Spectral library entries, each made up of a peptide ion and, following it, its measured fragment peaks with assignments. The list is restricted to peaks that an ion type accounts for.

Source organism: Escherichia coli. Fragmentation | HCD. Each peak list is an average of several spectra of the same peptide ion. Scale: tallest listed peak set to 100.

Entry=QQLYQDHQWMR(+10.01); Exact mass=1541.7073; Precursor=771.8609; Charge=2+
mz[101.071] = 40 <a1>
mz[110.071] = 100 <immonium H>
mz[136.076] = 82 <immonium Y>
mz[159.091] = 15 <immonium W>
mz[185.127] = 58 <y1>
mz[239.113] = 43 <b2-H2O>
mz[240.097] = 47 <b2-NH3>
mz[253.092] = 10 <int DH>
mz[257.124] = 17 <b2>
mz[266.125] = 12 <int HQ>
mz[316.167] = 12 <y2>
mz[352.198] = 12 <b3-H2O>
mz[353.181] = 18 <b3-NH3>
mz[502.247] = 20 <y3>
mz[630.304] = 17 <y4>
mz[767.363] = 75 <y5>
mz[882.390] = 20 <y6>
mz[1010.447] = 20 <y7>
mz[1173.509] = 21 <y8>
mz[1286.596] = 12 <y9>
Probability: 0.99